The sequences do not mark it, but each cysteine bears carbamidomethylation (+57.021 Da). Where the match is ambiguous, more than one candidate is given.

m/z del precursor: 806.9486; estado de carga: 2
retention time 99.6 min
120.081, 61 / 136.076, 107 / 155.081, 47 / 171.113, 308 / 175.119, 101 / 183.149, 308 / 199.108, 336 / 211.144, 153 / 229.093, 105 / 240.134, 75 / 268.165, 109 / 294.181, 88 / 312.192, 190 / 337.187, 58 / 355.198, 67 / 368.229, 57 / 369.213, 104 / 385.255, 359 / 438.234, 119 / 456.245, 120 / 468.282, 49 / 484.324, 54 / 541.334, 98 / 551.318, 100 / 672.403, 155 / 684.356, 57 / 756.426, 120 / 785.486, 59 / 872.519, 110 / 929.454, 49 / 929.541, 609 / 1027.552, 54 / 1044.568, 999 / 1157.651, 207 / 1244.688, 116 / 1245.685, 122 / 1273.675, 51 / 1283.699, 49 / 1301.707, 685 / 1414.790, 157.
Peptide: TPIGSLN(deam)GSLSTVPLR (confidence 99%)
Elemental formula: C70H121N19O24 | Calculated monoisotopic mass: 1611.8832 Da | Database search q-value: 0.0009 | Source protein: Acetyl-CoA acetyltransferase 2 (A0A8C4HHW6) | Residues: 16-31 | Taxon: Dicentrarchus labrax | Residues whose order the peaks leave open: S11-T12, P14-L15
Annotation: y1 175.119 | y3 385.255 | y4 484.324 | y6 672.403 | y7 785.486 | y8 872.519 | y9 929.541 | y10 1044.568 | y11 1157.651 | y12 1244.688 | y13 1301.707 | y14 1414.790 | y15^2+ 756.426 | b2 199.108 | b3 312.192 | b4 369.213 | b5 456.245 | b7 684.356 | y3-NH3 368.229 | y13-H2O 1283.699 | b3-H2O 294.181 | b5-H2O 438.234 | b6-H2O 551.318 | a2 171.113 | int PI-CO 183.149 | int PI 211.144 | int PIG 268.165 | int PIGS 355.198 | int PIGSL 468.282 | y12 isotope 1245.685

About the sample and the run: This sample is of Dicentrarchus labrax origin. Conditions of this sample: material: liver; time: 85 days of feeding. The sample was digested using trypsin. Data acquired on Q Exactive.